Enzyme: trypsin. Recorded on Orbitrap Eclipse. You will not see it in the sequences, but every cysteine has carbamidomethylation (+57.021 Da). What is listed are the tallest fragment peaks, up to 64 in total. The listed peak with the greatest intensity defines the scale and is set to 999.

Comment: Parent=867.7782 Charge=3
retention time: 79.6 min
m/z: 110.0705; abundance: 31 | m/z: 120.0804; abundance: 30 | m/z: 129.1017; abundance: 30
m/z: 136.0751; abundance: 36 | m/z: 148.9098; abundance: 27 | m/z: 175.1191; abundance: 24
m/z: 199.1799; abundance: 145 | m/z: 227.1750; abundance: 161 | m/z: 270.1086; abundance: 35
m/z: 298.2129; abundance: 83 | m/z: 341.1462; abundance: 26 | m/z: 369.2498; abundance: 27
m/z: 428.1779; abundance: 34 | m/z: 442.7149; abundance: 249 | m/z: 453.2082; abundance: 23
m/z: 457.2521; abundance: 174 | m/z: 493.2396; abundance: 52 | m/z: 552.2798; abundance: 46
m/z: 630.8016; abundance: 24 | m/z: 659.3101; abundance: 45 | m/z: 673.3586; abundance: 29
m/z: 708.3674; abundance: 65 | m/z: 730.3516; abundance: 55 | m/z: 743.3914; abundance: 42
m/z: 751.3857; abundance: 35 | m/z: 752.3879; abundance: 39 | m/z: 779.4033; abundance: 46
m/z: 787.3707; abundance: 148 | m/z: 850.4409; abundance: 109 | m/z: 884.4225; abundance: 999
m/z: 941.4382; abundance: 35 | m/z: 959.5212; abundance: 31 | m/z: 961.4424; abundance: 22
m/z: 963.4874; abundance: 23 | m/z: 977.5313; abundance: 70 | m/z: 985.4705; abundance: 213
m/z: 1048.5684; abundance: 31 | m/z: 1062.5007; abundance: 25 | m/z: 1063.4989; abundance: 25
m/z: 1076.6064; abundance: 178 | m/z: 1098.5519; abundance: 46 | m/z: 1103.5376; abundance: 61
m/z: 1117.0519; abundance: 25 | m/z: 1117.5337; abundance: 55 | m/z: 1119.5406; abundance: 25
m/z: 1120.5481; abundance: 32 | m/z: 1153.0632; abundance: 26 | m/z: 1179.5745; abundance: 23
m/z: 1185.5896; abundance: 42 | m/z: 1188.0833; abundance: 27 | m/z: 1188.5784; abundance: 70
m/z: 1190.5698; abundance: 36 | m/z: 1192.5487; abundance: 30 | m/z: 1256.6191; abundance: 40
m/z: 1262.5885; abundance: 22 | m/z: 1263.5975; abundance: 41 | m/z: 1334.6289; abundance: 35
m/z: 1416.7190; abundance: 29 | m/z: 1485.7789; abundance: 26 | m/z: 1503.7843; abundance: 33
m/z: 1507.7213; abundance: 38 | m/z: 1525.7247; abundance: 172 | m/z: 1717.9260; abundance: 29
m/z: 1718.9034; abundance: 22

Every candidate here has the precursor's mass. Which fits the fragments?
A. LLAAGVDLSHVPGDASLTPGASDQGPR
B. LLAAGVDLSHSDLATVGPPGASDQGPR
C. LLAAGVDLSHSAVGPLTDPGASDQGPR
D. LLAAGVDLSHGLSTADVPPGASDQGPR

Candidate A.

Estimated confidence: 0.99
Ion assignments: 175.1191 = y1 +R, 457.2521 = y4 +QGP, 659.3101 = y6 +SD, 730.3516 = y7 +A, 787.3707 = y8 +G, 884.4225 = y9 +P, 442.7149 = y9(2+), 985.4705 = y10 +T, 493.2396 = y10(2+), 1098.5519 = y11 +L, 1185.5896 = y12 +S, 1256.6191 = y13 +A, 1525.7247 = y16 +PGD, 1117.0519 = y23(2+), 1188.0833 = y25(2+) +AA, 227.1750 = b2 +LL, 298.2129 = b3 +A, 369.2498 = b4 +A, 977.5313 = b10, 1076.6064 = b11 +V, 673.3586 = b14(2+) +PGD, 1503.7843 = b16 +AS, 752.3879 = b16(2+), 1717.9260 = b18 +LT, 1507.7213 = y16-18, 1179.5745 = y25-17(2+), 959.5212 = b10-18, 1485.7789 = b16-18, 743.3914 = b16-18(2+), 199.1799 = a2, 270.1086 = internal PGD, 341.1462 = internal PGDA, 428.1779 = internal PGDAS, 453.2082 = internal DLSH, 110.0705 = H immonium, 1188.5784 = y25(2+) M+1